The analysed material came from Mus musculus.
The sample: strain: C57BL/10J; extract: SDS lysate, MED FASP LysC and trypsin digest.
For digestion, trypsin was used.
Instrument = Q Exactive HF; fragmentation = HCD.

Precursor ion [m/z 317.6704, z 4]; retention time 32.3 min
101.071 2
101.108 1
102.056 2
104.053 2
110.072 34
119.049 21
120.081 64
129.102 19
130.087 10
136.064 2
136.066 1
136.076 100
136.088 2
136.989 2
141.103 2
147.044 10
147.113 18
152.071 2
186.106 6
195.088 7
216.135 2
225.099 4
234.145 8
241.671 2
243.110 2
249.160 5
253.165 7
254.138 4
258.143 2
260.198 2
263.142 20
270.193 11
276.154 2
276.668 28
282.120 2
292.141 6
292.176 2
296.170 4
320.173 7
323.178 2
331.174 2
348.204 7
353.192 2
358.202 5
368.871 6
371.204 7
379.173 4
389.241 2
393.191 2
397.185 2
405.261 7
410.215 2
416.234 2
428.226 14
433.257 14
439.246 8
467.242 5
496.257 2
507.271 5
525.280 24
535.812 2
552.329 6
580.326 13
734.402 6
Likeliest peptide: YIRYFPGHSK (almost certain)
Modified residues: none; Calculated monoisotopic mass: 1266.6509 Da; Cleavages seen: 8 of 9; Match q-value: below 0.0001; Organism: Mus musculus; Observed mass: 1266.652 Da; Stretches of unproven order: Y4-F5
Assigned peaks:
| m/z | ion |
|---|---|
| 136.076 | imm(Y) |
| 120.081 | imm(F) |
| 110.072 | imm(H) |
| 525.280 | y5 |
| 263.142 | y5²⁺ |
| 129.102 | y1-H2O |
| 147.113 | y1 |
| 433.257 | b3 |
| 428.226 | y4 |
| 580.326 | internal IRYF |
| 270.193 | internal IR |
| 130.087 | y1-NH3 |
| 234.145 | y2 |
| 371.204 | y3 |
| 320.173 | internal RY |
| 405.261 | a3 |
| 195.088 | internal GH |
| 368.871 | y9³⁺ |
| 292.141 | internal PGH |
| 186.106 | y3²⁺ |
| 467.242 | internal RYF |
| 249.160 | a2 |
| 507.271 | y5-H2O |
| 254.138 | y5-H2O²⁺ |
| 225.099 | internal HS |
| 379.173 | internal PGHS |
| 292.176 | internal RY-CO |
| 282.120 | internal GHS |
| 416.234 | b3-NH3 |
| 496.257 | y8²⁺ |
| 216.135 | y2-H2O |
| 353.192 | y3-H2O |
| 331.174 | y8³⁺ |
| 410.215 | y4-H2O |
| 101.108 | imm(K) |